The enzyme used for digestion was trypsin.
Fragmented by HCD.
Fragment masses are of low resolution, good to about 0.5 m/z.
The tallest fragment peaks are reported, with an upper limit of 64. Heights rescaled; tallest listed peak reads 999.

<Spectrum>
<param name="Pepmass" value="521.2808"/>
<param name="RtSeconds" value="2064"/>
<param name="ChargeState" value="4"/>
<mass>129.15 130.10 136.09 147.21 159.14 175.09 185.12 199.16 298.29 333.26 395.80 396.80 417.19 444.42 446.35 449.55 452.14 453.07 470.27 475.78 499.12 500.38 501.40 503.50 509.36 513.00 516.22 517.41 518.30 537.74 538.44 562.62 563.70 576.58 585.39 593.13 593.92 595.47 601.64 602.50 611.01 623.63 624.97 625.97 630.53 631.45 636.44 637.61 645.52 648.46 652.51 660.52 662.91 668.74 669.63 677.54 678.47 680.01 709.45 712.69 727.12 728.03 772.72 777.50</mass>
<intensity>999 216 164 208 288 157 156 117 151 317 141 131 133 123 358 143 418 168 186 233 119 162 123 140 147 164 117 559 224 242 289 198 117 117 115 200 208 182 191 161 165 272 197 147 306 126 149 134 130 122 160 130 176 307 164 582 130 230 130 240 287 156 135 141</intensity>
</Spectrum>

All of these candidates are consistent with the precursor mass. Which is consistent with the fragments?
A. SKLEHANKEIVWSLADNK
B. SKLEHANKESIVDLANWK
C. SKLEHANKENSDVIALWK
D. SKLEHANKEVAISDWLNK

C fits best.

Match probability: 0.99
Ion assignments: y1-H2O 129.15, y1 147.21, immonium W 159.14, b2-NH3 199.16, b5++ 298.29, y2 333.26, y3 446.35, b12+++ 452.14, y4-NH3 500.38, y4 517.41, y4 isotope 518.30, b10++ 576.58, b5 595.47, y5 630.53, y5 isotope 631.45, b6-H2O 648.46, b12++ 677.54, b13++ 727.12